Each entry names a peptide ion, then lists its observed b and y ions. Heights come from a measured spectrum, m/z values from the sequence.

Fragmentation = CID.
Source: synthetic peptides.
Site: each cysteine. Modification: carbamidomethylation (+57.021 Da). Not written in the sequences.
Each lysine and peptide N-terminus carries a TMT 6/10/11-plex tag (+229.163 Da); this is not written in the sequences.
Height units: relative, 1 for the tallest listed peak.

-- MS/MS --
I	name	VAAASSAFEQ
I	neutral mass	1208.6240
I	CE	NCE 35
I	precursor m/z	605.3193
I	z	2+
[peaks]
276.119:0.240 <y2>
329.239:0.050 <b1>
400.276:0.050 <b2>
423.187:0.250 <y3>
471.313:0.080 <b3>
494.225:0.070 <y4>
542.350:0.240 <b4>
581.257:0.120 <y5>
629.382:0.160 <b5>
668.289:0.130 <y6>
716.414:0.110 <b6>
739.326:0.060 <y7>
787.451:0.650 <b7>
810.363:0.040 <y8>
881.400:0.050 <y9>
934.520:0.870 <b8>
1063.562:1.000 <b9>

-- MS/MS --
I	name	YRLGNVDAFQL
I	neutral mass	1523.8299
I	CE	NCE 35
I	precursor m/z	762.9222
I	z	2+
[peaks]
260.160:0.010 <y2>
417.245:0.020 <b5^2+>
466.779:0.020 <b6^2+>
524.293:1.000 <b7^2+>
549.335:0.020 <b2>
559.811:0.090 <b8^2+>
633.346:0.240 <b9^2+>
662.419:0.010 <b3>
697.375:0.560 <b10^2+>
719.440:0.010 <b4>
833.483:0.020 <b5>
932.552:0.030 <b6>
1047.578:0.090 <b7>
1118.616:0.070 <b8>
1132.611:0.010 <y10>
1265.684:0.120 <b9>

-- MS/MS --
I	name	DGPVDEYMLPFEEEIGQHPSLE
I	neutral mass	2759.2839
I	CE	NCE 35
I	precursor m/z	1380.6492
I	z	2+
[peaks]
445.229:0.030 <y4>
582.288:0.030 <y5>
598.340:0.070 <b4>
713.367:0.390 <b5>
767.368:0.070 <y7>
812.896:0.020 <y14^2+>
842.409:0.100 <b6>
878.417:0.010 <y15^2+>
880.452:0.060 <y8>
1005.473:0.180 <b7>
1009.495:0.040 <y9>
1024.469:0.030 <y17^2+>
1131.517:0.020 <y19^2+>
1136.513:0.710 <b8>
1138.537:0.090 <y10>
1158.538:0.220 <b18^2+>
1207.065:0.030 <b19^2+>
1208.554:0.030 <y21^2+>
1249.597:1.000 <b9>
1250.581:0.430 <b20^2+>
1267.580:0.050 <y11>
1307.123:0.250 <b21^2+>
1346.650:0.050 <b10>
1414.649:0.020 <y12>
1493.718:0.060 <b11>
1511.701:0.480 <y13>
1622.761:0.100 <b12>
1624.785:0.120 <y14>
1751.804:0.060 <b13>
1755.826:0.050 <y15>
1880.846:0.080 <b14>
1918.889:0.030 <y16>
1993.930:0.120 <b15>

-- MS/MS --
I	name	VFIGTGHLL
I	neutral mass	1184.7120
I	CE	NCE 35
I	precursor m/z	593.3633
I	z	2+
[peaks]
382.245:0.020 <y3>
439.266:0.010 <y4>
471.274:1.000 <b7^2+>
476.307:0.030 <b2>
527.816:0.600 <b8^2+>
646.413:0.020 <b4>
747.460:0.040 <b5>
804.482:0.180 <b6>
941.541:0.060 <b7>

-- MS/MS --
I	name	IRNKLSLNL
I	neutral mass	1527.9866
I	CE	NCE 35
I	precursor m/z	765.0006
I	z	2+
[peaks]
343.254:0.030 <b1>
485.832:0.040 <b4^2+>
499.355:0.020 <b2>
542.374:0.080 <b5^2+>
585.890:0.140 <b6^2+>
613.398:0.030 <b3>
642.432:0.130 <b7^2+>
699.453:1.000 <b8^2+>
916.603:0.030 <y6>
1030.646:0.040 <y7>
1083.740:0.020 <b5>
1170.772:0.010 <b6>
1186.747:0.020 <y8>
1283.856:0.010 <b7>

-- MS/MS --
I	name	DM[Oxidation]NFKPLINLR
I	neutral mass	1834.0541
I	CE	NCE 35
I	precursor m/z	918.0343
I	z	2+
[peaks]
288.203:0.010 <y2>
345.197:0.040 <b1>
402.246:0.080 <y3>
515.330:0.020 <y4>
541.866:0.040 <y7^2+>
606.275:0.010 <b3>
615.400:0.050 <y8^2+>
628.414:0.020 <y5>
660.873:0.010 <b7^2+>
672.422:0.030 <y9^2+>
717.415:0.050 <b8^2+>
725.467:0.340 <y6>
745.939:1.000 <y10^2+>
753.344:0.050 <b4>
774.436:0.070 <b9^2+>
830.978:0.100 <b10^2+>
1082.725:0.090 <y7>
1110.602:0.170 <b5>
1207.655:0.010 <b6>
1229.793:0.050 <y8>
1320.739:0.010 <b7>
1343.836:0.030 <y9>
1433.823:0.070 <b8>
1490.871:0.070 <y10>
1547.866:0.020 <b9>
1660.950:0.070 <b10>

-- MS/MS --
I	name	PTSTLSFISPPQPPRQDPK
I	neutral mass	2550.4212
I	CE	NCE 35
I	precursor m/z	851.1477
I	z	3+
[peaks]
376.276:0.043 <y1>
428.271:0.011 <b2>
473.328:0.688 <y2>
515.303:0.021 <b3>
533.814:0.043 <y7^2+>
588.355:0.011 <y3>
616.350:0.043 <b4>
646.370:0.021 <y9^2+>
694.896:0.204 <y10^2+>
729.434:0.065 <b5>
738.412:0.075 <y11^2+>
794.954:0.043 <y12^2+>
816.466:0.054 <b6>
868.488:0.032 <y13^2+>
912.004:0.065 <y14^2+>
918.514:0.021 <b15^2+>
963.535:0.065 <b7>
968.546:0.043 <y15^2+>
982.544:0.011 <b16^2+>
1019.070:0.032 <y16^2+>
1040.057:1.000 <b17^2+>
1062.586:0.032 <y17^2+>
1066.621:0.043 <y7>
1076.619:0.086 <b8>
1113.110:0.011 <y18^2+>
1163.651:0.151 <b9>
1291.732:0.021 <y9>
1388.785:0.032 <y10>
1475.817:0.011 <y11>
1485.815:0.032 <b12>

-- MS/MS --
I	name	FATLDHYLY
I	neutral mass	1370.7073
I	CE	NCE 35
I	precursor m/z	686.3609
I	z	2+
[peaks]
448.276:0.040 <b2>
457.750:0.010 <b6^2+>
458.229:1.000 <y3>
539.282:0.850 <b7^2+>
549.323:0.020 <b3>
595.824:0.590 <b8^2+>
662.407:0.030 <b4>
777.434:0.260 <b5>
914.493:0.160 <b6>
1077.557:0.020 <b7>

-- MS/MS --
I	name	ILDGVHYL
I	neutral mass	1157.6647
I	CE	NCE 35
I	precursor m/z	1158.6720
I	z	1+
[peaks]
343.254:0.050 <b1>
432.224:0.030 <y3>
456.338:0.080 <b2>
571.365:0.850 <b3>
588.314:0.090 <y5>
628.387:0.310 <b4>
703.341:0.050 <y6>
727.455:0.780 <b5>
816.425:0.150 <y7>
864.514:0.850 <b6>
1027.577:1.000 <b7>

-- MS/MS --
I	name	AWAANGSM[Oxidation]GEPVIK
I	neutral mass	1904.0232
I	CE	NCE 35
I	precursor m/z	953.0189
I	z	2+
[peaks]
301.207:0.090 <b1>
376.276:0.390 <y1>
487.287:0.190 <b2>
489.360:0.260 <y2>
558.324:0.230 <b3>
588.428:0.020 <y3>
629.361:0.200 <b4>
685.481:1.000 <y4>
743.404:0.190 <b5>
800.425:0.080 <b6>
802.919:0.050 <y13^2+>
814.524:0.050 <y5>
871.545:0.200 <y6>
887.457:0.110 <b7>
1018.580:0.050 <y7>
1034.493:0.070 <b8>
1091.514:0.030 <b9>
1105.612:0.030 <y8>
1162.634:0.080 <y9>
1220.557:0.420 <b10>
1276.677:0.090 <y10>
1347.714:0.090 <y11>
1416.678:0.100 <b12>
1418.751:0.080 <y12>
1529.762:0.140 <b13>
1604.830:0.040 <y13>

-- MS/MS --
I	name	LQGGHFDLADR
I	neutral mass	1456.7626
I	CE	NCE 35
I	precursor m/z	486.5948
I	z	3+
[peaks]
175.119:0.203 <y1>
290.146:0.025 <y2>
343.254:0.025 <b1>
361.183:0.165 <y3>
361.711:1.000 <b5^2+>
368.685:0.038 <y6^2+>
435.245:0.266 <b6^2+>
437.214:0.240 <y7^2+>
465.725:0.051 <y8^2+>
471.313:0.165 <b2>
474.267:0.443 <y4>
492.759:0.532 <b7^2+>
528.334:0.076 <b3>
549.301:0.203 <b8^2+>
558.265:0.101 <y10^2+>
584.819:0.101 <b9^2+>
585.356:0.532 <b4>
589.294:0.709 <y5>
642.333:0.848 <b10^2+>
722.415:0.240 <b5>
736.362:0.709 <y6>

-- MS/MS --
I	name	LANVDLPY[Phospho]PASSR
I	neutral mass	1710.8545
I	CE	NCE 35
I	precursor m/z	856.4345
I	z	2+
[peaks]
343.254:0.080 <b1>
349.183:0.020 <y3>
414.291:0.040 <b2>
429.181:0.010 <y7^2+>
517.273:0.090 <y5>
528.334:0.080 <b3>
543.237:0.010 <y9^2+>
627.403:0.120 <b4>
685.311:0.030 <y12^2+>
742.430:1.000 <b5>
760.303:0.040 <y6>
952.567:0.100 <b7>
970.439:0.570 <y8>
1085.466:0.080 <y9>
1184.535:0.040 <y10>
1195.596:0.070 <b8>
1298.578:0.030 <y11>
1363.686:0.030 <b10>
1369.615:0.060 <y12>
1537.750:0.030 <b12>

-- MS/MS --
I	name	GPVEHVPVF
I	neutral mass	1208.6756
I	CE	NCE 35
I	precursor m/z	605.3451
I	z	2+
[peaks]
265.155:0.020 <y2>
362.207:0.450 <y3>
364.192:0.010 <y6^2+>
375.211:0.230 <b5^2+>
424.745:0.170 <b6^2+>
461.276:0.030 <y4>
462.253:0.010 <y8^2+>
473.271:0.070 <b7^2+>
483.313:0.010 <b3>
522.806:0.190 <b8^2+>
612.355:0.050 <b4>
749.414:0.110 <b5>
848.483:1.000 <b6>

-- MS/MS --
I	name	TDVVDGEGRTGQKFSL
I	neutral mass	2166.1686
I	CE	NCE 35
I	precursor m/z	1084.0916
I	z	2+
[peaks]
331.218:0.010 <b1>
446.245:0.230 <b2>
545.313:0.070 <b3>
583.348:0.010 <y8^2+>
611.859:0.080 <y9^2+>
630.325:0.010 <b10^2+>
644.382:0.110 <b4>
704.891:0.580 <y11^2+>
722.865:0.010 <b12^2+>
723.460:0.050 <y4>
759.409:1.000 <b5>
762.404:0.040 <y12^2+>
811.939:0.040 <y13^2+>
816.430:0.030 <b6>
851.519:0.020 <y5>
861.473:0.390 <y14^2+>
901.494:0.070 <b13^2+>
908.540:0.070 <y6>
918.986:0.040 <y15^2+>
945.473:0.150 <b7>
975.028:0.090 <b14^2+>
1002.494:0.040 <b8>
1009.588:0.200 <y7>
1018.544:0.280 <b15^2+>
1158.595:0.030 <b9>
1165.689:0.010 <y8>
1222.711:0.220 <y9>
1316.664:0.020 <b11>
1351.753:0.010 <y10>
1408.775:0.900 <y11>
1444.723:0.020 <b12>
1523.802:0.090 <y12>
1622.870:0.030 <y13>
1721.938:0.060 <y14>